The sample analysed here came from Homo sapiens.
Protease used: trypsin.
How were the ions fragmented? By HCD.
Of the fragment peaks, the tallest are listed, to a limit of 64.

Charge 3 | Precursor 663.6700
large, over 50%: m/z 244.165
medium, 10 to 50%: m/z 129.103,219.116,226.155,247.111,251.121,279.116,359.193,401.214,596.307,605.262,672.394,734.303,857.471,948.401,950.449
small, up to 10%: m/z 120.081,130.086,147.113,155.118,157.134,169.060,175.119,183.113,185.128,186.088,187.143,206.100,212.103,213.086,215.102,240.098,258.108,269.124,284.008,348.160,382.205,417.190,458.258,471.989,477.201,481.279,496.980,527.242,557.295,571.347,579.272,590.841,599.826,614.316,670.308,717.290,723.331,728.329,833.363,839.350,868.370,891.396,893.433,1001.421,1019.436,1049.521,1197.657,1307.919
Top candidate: M(ox)VTEQEVDAIGQTLVDPK
Posterior probability: 90%
Mods: oxidation on M1 | Elemental formula: C84H141N21O32S | Error: +5.5 ppm | Cleavages seen: 15 of 17 | Source protein: Deoxyhypusine hydroxylase (DOHH, Q9BU89) | Taxon: Homo sapiens | Neutral mass: 1987.988 Da
Interpreted peaks: 244.165 is y2, 857.471 is y8, 734.303 is b6, 359.193 is y3, 226.155 is y2-H2O, 672.394 is y6, 219.116 is a2, 129.103 is y1-H2O, 247.111 is b2, 605.262 is b5, 948.401 is b8, 1019.436 is b9, 215.102 is int(VD), 147.113 is y1, 458.258 is y4, 130.086 is y1-NH3, 183.113 is b2-CH4SO, 258.108 is int(EQ), 477.201 is b4, 186.088 is int(GQ), 157.134 is int(AI-CO), 348.160 is b3, 240.098 is int(EQ-H2O), 670.308 is b6-CH4SO, 213.086 is int(DP), 833.363 is b7, 1001.421 is b9-H2O, 571.347 is y5, 185.128 is int(AI)